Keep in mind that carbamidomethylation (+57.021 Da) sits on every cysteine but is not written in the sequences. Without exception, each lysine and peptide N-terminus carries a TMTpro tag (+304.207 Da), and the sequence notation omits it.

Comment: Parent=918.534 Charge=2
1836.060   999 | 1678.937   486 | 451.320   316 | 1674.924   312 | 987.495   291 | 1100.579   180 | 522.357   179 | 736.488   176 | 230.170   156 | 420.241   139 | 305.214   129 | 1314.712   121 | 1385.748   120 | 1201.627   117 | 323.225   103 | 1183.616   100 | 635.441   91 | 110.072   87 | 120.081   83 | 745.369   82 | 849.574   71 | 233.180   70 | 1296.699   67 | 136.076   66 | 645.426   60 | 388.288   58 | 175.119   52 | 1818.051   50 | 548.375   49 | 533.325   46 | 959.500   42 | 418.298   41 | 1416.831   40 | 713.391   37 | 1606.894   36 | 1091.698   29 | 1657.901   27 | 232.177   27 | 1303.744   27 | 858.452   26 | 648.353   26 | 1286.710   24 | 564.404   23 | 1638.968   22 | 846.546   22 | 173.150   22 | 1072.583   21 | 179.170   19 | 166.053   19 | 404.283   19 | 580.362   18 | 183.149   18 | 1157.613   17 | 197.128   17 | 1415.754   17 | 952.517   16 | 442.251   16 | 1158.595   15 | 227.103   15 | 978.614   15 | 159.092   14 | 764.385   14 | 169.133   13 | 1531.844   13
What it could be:
  DIDD[-18.0106]LEITLAK, low
  DIDD[-18.0106]LELTLAK, low
Leucine and isoleucine cannot be told apart here.
Observed mass: 1835.053 Da
Labelled peaks under the best match: 305.214 (tag ion), 420.241 (b_1), 451.320 (y_1), 522.357 (y_2), 533.325 (b_2), 635.441 (y_3), 648.353 (b_3), 736.488 (y_4), 745.369 (b_4), 849.574 (y_5), 858.452 (b_5), 959.500 (a_6), 978.614 (y_6), 987.495 (b_6), 1072.583 (a_7), 1091.698 (y_7), 1100.579 (b_7), 1183.616 (b_8-H2O), 1201.627 (b_8), 1286.710 (y_9-NH3), 1296.699 (b_9-H2O), 1303.744 (y_9), 1314.712 (b_9), 1385.748 (b_10), 1416.831 (y_10), 1836.060 (precursor)

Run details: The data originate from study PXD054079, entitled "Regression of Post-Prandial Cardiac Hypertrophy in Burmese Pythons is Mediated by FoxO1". Biological source: Python bivittatus. Experimental condition: material: heart ventricle tissue; mixed: pooled feeding timepoints (TMT multiplex). The peptides come from proteins digested with trypsin. Source instrument: Q Exactive HF-X. The software merged each recognised isotope cluster into one peak at charge 1.